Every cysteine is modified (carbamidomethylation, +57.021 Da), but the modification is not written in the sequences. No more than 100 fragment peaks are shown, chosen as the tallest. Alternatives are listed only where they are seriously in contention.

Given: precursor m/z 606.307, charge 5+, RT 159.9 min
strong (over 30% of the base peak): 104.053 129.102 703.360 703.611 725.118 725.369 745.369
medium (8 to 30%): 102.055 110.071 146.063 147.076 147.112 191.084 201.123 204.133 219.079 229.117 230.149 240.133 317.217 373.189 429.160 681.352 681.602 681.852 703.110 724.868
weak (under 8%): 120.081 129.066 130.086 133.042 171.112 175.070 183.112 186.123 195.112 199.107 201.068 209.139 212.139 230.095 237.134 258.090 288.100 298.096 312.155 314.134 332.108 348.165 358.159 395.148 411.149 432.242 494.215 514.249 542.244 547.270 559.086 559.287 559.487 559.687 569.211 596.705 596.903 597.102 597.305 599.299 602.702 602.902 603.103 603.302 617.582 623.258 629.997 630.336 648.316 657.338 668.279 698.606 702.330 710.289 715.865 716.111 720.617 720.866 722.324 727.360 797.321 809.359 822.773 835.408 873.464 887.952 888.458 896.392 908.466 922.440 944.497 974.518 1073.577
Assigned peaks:
147.112  y1 +K
204.133  y2 +G
317.217  y3 +I
432.242  y4 +D
547.270  y5 +D
648.316  y6 +T
745.369  y7 +P
373.189  y7++
873.464  y8 +K
974.518  y9 +T
1073.577  y10 +V
715.865  y13++ +EEV
887.952  y16++ +SEK
944.497  y17++ +L
629.997  y17+++
219.079  b2 +MS
129.102  y1-H2O
130.086  y1-NH3
186.123  y2-H2O
727.360  y7-H2O
201.068  b2-H2O
288.100  b3-H2O
191.084  a2
602.702  parent-H2O^5
602.902  parent-NH3^5
314.134  internal-PTD
332.108  internal-TDD
358.159  internal-EEV
395.148  internal-PCH
429.160  internal-PTDD
494.215  internal-PCHV
542.244  internal-PTDDI
623.258  internal-PCHVE
722.324  internal-PCHVEV
102.055  Imm-E
104.053  Imm-M
110.071  Imm-H
133.042  Imm-C(cam)
603.103  parent-NH3^5 isotope
603.302  parent-NH3^5 2nd isotope
630.336  y17+++ isotope
888.458  y16++ isotope
Candidate: MSSPCHVEVILSEKEEVVTKPTDDIGK
Confidence in the match: very strong
Mods: only the fixed ones | Calculated mass: 3026.4940 Da | Intensity explained: 48% | Backbone bonds with an ion: 14 of 26 | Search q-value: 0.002 | Source protein: Large ribosomal subunit protein uL22 (bma-rpl-17, A0A0K0JP61) | Taxon: Brugia malayi | Specificity: one end was not made by the enzyme | Order taken from the database: M1-S2, S3-I10, S12-K14, E15-V17

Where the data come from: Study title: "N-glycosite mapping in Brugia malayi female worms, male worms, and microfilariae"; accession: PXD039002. This one is from Brugia malayi. Worm lysis in SDS/DTT, FASP trypsin digestion, optional Fbs1-GYR N-glycopeptide enrichment, PNGase F deglycosylation in 18O water; nanoLC C18 (Aurora 25 cm) 180 min gradient, Q Exactive, top-10 stepped-energy HCD, technical triplicates. The proteins were cleaved with trypsin. Spectra were acquired on Q Exactive.